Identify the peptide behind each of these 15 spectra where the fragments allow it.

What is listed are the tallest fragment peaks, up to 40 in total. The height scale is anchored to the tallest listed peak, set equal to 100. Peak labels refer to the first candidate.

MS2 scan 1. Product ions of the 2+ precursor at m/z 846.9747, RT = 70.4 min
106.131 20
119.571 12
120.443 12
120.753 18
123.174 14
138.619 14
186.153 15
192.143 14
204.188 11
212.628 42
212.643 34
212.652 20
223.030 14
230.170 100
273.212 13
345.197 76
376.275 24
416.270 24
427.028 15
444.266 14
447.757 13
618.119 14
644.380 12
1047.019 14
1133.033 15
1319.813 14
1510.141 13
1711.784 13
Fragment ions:
- y1, 376.275
- b1, 345.197
- b2, 444.266
- b4, 644.380
- a2, 416.270
- intact tag, 230.170
Sequences that fit: {"(+229.16)-DVLSSSLEEQK(+229.16)": "likely, 75%"}

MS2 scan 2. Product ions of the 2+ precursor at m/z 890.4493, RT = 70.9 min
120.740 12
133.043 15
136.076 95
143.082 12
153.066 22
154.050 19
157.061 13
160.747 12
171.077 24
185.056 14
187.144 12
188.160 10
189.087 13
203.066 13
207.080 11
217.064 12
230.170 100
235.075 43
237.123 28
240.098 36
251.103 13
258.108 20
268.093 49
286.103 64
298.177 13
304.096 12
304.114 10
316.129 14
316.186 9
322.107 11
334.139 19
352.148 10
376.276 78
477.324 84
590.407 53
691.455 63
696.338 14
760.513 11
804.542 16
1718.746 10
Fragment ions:
- y1, 376.276
- b1, 171.077
- b2, 258.108
- b2-H2O, 240.098
- a1, 143.082
- immonium C(cam), 133.043
- intact tag, 230.170
Sequences that fit: {"(+42.01)-QSFRERC(+57.02)GFHGK(+229.16)": "toss-up, 55%"}

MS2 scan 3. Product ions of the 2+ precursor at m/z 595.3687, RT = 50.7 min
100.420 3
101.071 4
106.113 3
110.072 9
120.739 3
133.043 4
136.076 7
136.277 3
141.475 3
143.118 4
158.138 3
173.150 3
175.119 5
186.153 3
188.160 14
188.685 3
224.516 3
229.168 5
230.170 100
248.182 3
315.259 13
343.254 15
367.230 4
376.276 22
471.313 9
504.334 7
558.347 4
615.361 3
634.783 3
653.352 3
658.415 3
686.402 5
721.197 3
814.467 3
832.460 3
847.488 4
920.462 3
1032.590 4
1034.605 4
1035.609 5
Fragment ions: no ion series assigned
Sequences that fit: unknown

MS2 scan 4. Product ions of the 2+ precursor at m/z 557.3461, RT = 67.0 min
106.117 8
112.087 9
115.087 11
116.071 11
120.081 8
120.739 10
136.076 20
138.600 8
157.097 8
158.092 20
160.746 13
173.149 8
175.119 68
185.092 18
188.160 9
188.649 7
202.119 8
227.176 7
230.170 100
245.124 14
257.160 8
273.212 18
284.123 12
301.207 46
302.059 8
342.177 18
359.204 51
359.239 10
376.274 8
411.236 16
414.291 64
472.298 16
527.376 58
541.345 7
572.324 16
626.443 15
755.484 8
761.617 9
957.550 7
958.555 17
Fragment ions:
- y1, 175.119
- y3, 359.204
- b1, 301.207
- b2, 414.291
- b3, 527.376
- b4, 626.443
- b5, 755.484
- y1-NH3, 158.092
- y2-NH3, 245.124
- y3-NH3, 342.177
- a1, 273.212
- int. PS-CO, 157.097
- int. PS, 185.092
- int. LI, 227.176
- immonium R-NH3, 112.087
- intact tag, 230.170
Sequences that fit: {"(+229.16)-ALIVEPSR": "very likely, 85%"}
Modifications: a TMT 6/10/11-plex tag on the N-terminus; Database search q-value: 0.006; Source protein: ATP-dependent RNA helicase DDX1 (DDX1, Q92499)

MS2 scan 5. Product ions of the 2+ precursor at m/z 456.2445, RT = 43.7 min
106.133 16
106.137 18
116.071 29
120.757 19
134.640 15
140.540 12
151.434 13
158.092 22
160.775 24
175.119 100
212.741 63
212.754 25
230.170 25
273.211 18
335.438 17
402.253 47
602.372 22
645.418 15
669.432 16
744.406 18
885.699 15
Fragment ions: no ion series assigned
Sequences that fit: no confident match

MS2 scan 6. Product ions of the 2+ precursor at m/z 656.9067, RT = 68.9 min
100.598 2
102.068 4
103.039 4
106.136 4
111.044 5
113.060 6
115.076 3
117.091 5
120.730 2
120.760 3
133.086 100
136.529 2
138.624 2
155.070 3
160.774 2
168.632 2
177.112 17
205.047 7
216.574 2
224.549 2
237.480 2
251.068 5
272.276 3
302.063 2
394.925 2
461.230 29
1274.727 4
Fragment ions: no ion series assigned
Sequences that fit: unassigned

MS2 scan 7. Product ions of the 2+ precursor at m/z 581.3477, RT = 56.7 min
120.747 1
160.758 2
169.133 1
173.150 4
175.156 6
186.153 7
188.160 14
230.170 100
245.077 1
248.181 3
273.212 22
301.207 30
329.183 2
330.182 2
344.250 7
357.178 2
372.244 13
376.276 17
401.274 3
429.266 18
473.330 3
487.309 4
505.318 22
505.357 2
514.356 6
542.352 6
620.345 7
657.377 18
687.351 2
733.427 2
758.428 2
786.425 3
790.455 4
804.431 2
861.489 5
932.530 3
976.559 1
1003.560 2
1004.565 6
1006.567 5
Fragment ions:
- y1, 376.276
- y2, 505.318
- y3, 620.345
- y4, 733.427
- y5, 790.455
- y6, 861.489
- b1, 301.207
- b2, 372.244
- b3, 429.266
- b4, 542.352
- b5, 657.377
- b6, 786.425
- y2-H2O, 487.309
- a1, 273.212
- a2, 344.250
- a3, 401.274
- a4, 514.356
- a6, 758.428
- int. DE, 245.077
- int. AGLD, 357.178
- intact tag, 230.170
Sequences that fit: {"(+229.16)-AAGLDEK(+229.16)": "likely, 65%"}

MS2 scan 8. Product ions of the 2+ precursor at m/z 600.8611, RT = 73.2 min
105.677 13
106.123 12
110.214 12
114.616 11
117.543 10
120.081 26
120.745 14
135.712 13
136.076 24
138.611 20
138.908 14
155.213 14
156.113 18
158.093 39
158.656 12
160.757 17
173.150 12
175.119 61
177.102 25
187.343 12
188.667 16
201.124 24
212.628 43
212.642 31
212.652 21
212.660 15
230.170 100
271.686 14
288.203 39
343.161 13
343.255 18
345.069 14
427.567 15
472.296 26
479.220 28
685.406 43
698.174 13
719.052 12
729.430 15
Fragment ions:
- y1, 175.119
- y2, 288.203
- y6, 729.430
- b1, 343.255
- b2, 472.296
- b4, 685.406
- y1-NH3, 158.093
- int. EVN, 343.161
- intact tag, 230.170
Sequences that fit: {"(+229.16)-IEVNVELR": "likely, 65%"}

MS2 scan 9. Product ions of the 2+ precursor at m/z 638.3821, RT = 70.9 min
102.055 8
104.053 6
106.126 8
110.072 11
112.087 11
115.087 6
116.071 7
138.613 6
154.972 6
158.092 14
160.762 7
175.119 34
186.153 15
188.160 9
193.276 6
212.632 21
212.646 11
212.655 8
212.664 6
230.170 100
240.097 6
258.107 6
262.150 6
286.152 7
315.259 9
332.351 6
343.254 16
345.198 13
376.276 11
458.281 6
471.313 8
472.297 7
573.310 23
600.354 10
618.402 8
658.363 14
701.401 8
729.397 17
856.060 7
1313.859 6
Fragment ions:
- y1, 376.276
- y3, 618.402
- b1, 343.254
- b2, 472.297
- b4, 658.363
- a1, 315.259
- immonium E, 102.055
- intact tag, 230.170
Sequences that fit: {"(+229.16)-LEADLEK(+229.16)": "long shot, 25%"}

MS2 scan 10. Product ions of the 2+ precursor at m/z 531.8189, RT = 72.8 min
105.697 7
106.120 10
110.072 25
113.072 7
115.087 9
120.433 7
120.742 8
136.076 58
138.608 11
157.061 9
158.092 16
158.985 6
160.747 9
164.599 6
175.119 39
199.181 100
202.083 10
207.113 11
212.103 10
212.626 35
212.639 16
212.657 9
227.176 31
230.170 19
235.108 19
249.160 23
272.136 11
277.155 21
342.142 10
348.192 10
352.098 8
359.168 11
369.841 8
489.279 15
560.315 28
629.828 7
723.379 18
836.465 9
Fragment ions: no ion series assigned
Sequences that fit: unassigned

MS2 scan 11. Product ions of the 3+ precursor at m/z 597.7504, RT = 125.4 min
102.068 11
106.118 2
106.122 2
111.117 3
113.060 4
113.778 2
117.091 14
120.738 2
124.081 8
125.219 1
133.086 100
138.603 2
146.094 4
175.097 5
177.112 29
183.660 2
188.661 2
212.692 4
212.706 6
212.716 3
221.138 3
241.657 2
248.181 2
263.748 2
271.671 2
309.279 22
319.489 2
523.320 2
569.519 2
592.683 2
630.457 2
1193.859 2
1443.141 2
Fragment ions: no ion series assigned
Sequences that fit: no peptide assigned

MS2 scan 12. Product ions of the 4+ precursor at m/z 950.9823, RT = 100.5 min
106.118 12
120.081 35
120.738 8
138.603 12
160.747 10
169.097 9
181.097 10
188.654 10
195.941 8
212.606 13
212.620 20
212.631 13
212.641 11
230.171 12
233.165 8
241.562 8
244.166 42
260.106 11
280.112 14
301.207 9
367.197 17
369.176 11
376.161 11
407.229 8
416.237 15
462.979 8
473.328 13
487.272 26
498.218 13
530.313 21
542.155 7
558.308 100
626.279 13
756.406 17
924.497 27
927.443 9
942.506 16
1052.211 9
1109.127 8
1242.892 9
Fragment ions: no ion series assigned
Sequences that fit: none found

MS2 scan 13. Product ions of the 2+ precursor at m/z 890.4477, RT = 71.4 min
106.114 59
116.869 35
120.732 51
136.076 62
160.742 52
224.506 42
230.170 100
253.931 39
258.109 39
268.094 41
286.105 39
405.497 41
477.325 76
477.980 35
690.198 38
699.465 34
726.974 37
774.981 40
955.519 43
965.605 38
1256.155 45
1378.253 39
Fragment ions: no ion series assigned
Sequences that fit: none found

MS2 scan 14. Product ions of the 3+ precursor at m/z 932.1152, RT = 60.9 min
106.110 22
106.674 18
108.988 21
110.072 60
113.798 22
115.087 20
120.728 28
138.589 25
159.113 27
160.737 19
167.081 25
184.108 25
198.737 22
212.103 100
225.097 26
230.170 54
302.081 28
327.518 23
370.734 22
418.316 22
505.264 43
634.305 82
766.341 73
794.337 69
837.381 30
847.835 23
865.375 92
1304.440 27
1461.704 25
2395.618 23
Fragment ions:
- b3, 505.264
- b4, 634.305
- b5, 794.337
- b6, 865.375
- a5, 766.341
- a6, 837.381
- immonium H, 110.072
- intact tag, 230.170
Sequences that fit: {"(+229.16)-MSGEC(+57.02)APNVSVSVSTSHTTISGGGSR": "toss-up, 60%"}

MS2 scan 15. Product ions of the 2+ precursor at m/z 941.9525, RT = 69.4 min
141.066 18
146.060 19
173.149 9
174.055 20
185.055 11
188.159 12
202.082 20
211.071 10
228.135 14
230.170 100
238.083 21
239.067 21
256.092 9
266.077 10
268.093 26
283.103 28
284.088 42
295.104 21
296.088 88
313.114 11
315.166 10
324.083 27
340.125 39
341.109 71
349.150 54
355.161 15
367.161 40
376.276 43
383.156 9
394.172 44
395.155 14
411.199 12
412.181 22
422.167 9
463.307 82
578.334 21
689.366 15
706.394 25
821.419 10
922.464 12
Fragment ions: no ion series assigned
Sequences that fit: not identified

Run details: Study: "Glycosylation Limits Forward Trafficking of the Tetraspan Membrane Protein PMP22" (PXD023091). Sample organism: Homo sapiens. The study asks how N-glycosylation and ER quality control factors limit plasma membrane trafficking of PMP22 and its Charcot-Marie-Tooth disease variants. Myc-tagged wild type, glycosylation-deficient N41Q and unstable L16P PMP22 were expressed in HEK293 cells and co-immunoprecipitated with anti-myc beads; interacting proteins were quantified by TMT 6-plex against mock (untagged) controls. Sample conditions: strain: HEK293; material: cell lysate; treatment: anti-myc co-immunoprecipitation (PMP22 bait); extract: anti-myc immunoprecipitate; method: TMT 6-plex, MudPIT LC-MS/MS. Proteolysis was carried out with trypsin. Fragmentation: HCD.